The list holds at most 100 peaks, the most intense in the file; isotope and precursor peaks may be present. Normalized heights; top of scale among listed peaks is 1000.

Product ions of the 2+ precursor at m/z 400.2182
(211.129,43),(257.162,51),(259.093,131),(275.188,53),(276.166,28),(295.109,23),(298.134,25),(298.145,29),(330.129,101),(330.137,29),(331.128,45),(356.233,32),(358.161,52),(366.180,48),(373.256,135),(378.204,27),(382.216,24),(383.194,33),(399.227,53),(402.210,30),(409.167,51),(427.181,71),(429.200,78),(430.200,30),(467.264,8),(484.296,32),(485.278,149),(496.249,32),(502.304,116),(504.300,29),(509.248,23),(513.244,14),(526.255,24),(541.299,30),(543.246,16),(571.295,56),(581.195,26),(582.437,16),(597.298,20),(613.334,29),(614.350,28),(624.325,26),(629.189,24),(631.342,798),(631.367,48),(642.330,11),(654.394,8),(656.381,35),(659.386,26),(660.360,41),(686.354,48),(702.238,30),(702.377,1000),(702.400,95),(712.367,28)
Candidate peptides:
- PAEEVVR (prob. 99%)
Elemental formula: C34H58N10O12 | Error: -2.1 ppm | Bond coverage: 5 of 6 | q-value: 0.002 | Species: Caulobacter vibrioides | Cleavage: one end was not made by the enzyme | Order not shown by the fragments: V6-R7
Fragment annotation:
* 373.256 = y3
* 502.304 = y4
* 631.342 = y5
* 702.377 = y6
* 298.145 = b3
* 427.181 = b4
* 526.255 = b5
* 257.162 = y2-17
* 356.233 = y3-17
* 484.296 = y4-18
* 485.278 = y4-17
* 613.334 = y5-18
* 409.167 = b4-18
* 259.093 = EE internal
* 330.129 = AEE internal
* 358.161 = EEV internal
* 429.200 = AEEV internal
* 430.200 = AEEV internal iso1

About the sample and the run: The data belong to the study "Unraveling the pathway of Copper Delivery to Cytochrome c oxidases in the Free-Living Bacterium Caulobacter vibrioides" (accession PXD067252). Organism(s): Caulobacter vibrioides NA1000. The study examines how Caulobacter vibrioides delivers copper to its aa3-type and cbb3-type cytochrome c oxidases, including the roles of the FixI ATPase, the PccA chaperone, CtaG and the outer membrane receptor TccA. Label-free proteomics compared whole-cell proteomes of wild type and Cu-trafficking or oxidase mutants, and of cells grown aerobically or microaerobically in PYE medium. Proteolysis was carried out with trypsin. Tandem mass spectra were obtained on timsTOF Pro.